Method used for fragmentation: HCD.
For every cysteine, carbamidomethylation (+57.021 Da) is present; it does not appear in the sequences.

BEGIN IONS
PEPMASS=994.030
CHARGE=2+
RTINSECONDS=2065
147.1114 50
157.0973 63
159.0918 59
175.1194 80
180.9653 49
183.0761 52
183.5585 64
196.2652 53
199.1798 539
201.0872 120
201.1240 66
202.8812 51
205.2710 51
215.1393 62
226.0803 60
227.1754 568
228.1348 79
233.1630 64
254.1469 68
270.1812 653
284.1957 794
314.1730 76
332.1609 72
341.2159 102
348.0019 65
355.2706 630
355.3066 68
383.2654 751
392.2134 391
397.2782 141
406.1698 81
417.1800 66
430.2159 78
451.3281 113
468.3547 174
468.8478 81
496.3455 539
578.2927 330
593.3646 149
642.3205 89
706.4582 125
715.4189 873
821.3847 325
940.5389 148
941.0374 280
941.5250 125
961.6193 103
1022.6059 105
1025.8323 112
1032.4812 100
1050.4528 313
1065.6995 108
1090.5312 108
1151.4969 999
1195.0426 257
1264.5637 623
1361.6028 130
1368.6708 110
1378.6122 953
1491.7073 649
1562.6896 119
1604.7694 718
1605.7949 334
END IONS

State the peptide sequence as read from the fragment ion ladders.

The precursor ion at m/z 994.030 carries charge 2+, so its neutral mass is 1986.045 Da.

Starting from water plus a proton (19.018), the y series reads from the C-terminus:
y1 147.1114: +128.0936 = K
y 392.2134: +245.1020 = a mass that would fit M + N
y 578.2927: +186.0793 = W
y 821.3847: +243.0920 = a mass that would fit D + Q, or E + N, or G + W
y 1050.4528: +229.0681 = a mass that would fit D + N
y 1151.4969: +101.0441 = T
y 1264.5637: +113.0668 = L/I
y 1378.6122: +114.0485 = N
y 1491.7073: +113.0951 = L/I
The whole peptide (MH+) lies 495.35 above the last y ion, matching a gap that this step does not resolve

b ladder, starting at 1.007 for a proton, read from the N-terminus:
b2 227.1754: +226.1681 = perhaps L/I + L/I
b3 284.1957: +57.0203 = G
b4 383.2654: +99.0697 = V
b5 496.3455: +113.0801 = L/I

So far the sequence reads [gap 226.1681]GVLLNLT[gap 229.0681][gap 243.0920]W[gap 245.1020]K, with masses in place of the unread parts. I and L are not distinguished.

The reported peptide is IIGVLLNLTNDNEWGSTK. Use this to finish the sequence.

II accounts for the 226.1681 gap (calc. 226.168).
ND accounts for the 229.0681 gap (calc. 229.070).
NE accounts for the 243.0920 gap (calc. 243.086).
GST accounts for the 245.1020 gap (calc. 245.101).
Calculated mass 1986.042 Da; observed 1986.045 Da.

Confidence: 99%
Fragment ions: 1151.4969 [y10], 1378.6122 [y12], 284.1957 [b3], 383.2654 [b4], 1604.7694 [y14], 270.1812 [internal IGV], 1491.7073 [y13], 355.2706 [a4], 1264.5637 [y11], 227.1754 [b2], 199.1798 [a2], 496.3455 [b5], 392.2134 [y4], 578.2927 [y5], 821.3847 [y7], 1050.4528 [y9], 468.3547 [a5], 1361.6028 [y12-NH3], 706.4582 [b7-NH3], 341.2159 [internal LLN], 228.1348 [internal LN], 157.0973 [internal GV], 215.1393 [internal LT], 159.0918 [imm(W)], 147.1114 [y1]